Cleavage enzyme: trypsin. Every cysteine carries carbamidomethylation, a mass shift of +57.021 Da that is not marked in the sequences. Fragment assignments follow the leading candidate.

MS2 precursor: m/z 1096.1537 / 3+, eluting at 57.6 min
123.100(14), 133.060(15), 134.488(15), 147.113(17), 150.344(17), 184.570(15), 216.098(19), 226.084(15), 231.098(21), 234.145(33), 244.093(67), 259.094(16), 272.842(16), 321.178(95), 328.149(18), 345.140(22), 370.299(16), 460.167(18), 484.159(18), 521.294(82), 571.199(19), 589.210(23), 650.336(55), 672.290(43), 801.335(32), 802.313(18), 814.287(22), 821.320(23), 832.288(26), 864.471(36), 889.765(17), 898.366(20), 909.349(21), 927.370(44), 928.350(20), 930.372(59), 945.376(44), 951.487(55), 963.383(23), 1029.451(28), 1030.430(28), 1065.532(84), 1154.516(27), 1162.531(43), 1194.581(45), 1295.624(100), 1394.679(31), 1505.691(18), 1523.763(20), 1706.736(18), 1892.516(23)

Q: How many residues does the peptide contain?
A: A total of 30 residues.

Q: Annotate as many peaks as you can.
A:
147.113,y1
216.098,a2
226.084,b2-H2O
231.098,int TE
234.145,y2
244.093,b2
259.094,int EE
321.178,y3
328.149,int PTE
345.140,b3
460.167,b4
521.294,y5
571.199,b5-H2O
589.210,b5
650.336,y6
832.288,b8-H2O
864.471,y8
945.376,b9-H2O
951.487,y9
963.383,b9
1065.532,y10
1162.531,y21^2+
1194.581,y11
1295.624,y12
1394.679,y13
1523.763,y14

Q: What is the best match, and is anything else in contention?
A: DQTDESSSLPTESQEEEVTENSTLESLSSK
ID confidence: 99%